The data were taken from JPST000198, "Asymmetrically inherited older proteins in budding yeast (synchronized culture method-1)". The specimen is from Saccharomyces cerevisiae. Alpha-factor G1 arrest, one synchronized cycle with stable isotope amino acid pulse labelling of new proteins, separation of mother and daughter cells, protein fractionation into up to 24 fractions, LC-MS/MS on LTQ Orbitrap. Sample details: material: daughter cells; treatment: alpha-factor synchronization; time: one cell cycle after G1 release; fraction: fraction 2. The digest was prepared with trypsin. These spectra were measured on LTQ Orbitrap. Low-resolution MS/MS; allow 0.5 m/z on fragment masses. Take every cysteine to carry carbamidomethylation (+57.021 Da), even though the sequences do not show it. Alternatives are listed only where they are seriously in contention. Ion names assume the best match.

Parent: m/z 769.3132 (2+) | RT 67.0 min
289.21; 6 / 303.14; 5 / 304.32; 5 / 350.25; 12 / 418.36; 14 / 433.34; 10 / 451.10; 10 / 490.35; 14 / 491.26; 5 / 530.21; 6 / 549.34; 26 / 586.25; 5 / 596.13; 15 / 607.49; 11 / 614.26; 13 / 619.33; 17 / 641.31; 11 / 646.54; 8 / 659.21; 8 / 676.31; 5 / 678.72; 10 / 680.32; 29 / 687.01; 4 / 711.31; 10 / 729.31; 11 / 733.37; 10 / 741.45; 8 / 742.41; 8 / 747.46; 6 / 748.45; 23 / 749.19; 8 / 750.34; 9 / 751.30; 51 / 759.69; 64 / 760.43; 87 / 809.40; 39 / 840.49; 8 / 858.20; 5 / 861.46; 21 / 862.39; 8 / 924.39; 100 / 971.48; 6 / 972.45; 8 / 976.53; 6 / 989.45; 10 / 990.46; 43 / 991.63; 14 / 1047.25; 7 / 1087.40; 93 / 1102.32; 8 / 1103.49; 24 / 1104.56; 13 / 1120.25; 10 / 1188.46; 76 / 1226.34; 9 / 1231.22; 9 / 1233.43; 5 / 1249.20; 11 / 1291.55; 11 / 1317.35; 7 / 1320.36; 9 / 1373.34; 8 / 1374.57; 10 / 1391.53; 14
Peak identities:
289.21 y3
418.36 y4
549.34 y5
680.32 y6
809.40 y7
924.39 y8
1087.40 y9
1188.46 y10
659.21 y11(2+)
1374.57 y12
350.25 b3
451.10 b4
614.26 b5
729.31 b6
858.20 b7
989.45 b8
1320.36 b11
1391.53 b12
711.31 b6-18
971.48 b8-18
1102.32 b9-18
586.25 a5
760.43 precursor-18(2+)
Peptide call: YGETYDEMMEAAK
Assignment confidence: 0.99
Elemental formula: C65H96N14O25S2
Monoisotopic mass: 1536.6112 Da
Mass error: +0.4 ppm
Explained intensity: 53%
Bonds covered: 12 of 12
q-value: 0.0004
Protein match: Chromo domain-containing protein 1 (CHD1, P32657)
Protein positions: 1049-1061
Measured neutral mass: 1536.612 Da